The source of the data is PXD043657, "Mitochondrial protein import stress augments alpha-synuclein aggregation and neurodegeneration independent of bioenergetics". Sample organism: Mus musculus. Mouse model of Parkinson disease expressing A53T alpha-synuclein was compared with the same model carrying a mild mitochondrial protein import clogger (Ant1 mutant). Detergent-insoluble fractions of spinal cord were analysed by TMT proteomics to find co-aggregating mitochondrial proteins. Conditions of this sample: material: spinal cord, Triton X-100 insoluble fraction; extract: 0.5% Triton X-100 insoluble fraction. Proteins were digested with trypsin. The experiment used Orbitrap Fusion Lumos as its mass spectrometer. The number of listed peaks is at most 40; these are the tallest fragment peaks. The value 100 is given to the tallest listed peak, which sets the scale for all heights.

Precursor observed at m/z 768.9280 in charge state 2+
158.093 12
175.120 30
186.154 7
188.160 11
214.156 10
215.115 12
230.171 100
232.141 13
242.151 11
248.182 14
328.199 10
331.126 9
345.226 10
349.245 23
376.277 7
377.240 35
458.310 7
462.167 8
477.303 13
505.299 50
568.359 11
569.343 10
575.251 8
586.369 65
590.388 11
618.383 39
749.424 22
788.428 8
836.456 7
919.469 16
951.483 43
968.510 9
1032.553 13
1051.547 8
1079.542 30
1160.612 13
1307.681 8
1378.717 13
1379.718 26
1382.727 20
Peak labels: 175.120 (y1); 232.141 (y2); 345.226 (y3); 458.310 (y4); 586.369 (y5); 788.428 (y7); 919.469 (y8); 1032.553 (y9); 1160.612 (y10); 377.240 (b1); 505.299 (b2); 618.383 (b3); 749.424 (b4); 836.456 (b5); 951.483 (b6); 1079.542 (b7); 158.093 (y1-NH3); 215.115 (y2-NH3); 328.199 (y3-NH3); 569.343 (y5-NH3); 349.245 (a1); 477.303 (a2); 590.388 (a3); 1051.547 (a7); 214.156 (int(QI-CO)); 242.151 (int(QI)); 331.126 (int(SDQ)); 462.167 (int(MSDQ)); 230.171 (whole tag)
Sequence: [TMT6plex]-FQIMSDQIIGR
Certainty: confident
Mods: a TMT 6/10/11-plex tag on the N-terminus; Chemical formula: C65[13C]4H114N17[15N]O19S; Monoisotopic mass: 1535.8333 Da; Mass error: +5.3 ppm; Share of listed intensity explained: 83%; Bonds covered: 10 of 10; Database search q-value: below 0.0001; Taxon: Mus musculus; Observed mass: 1535.841 Da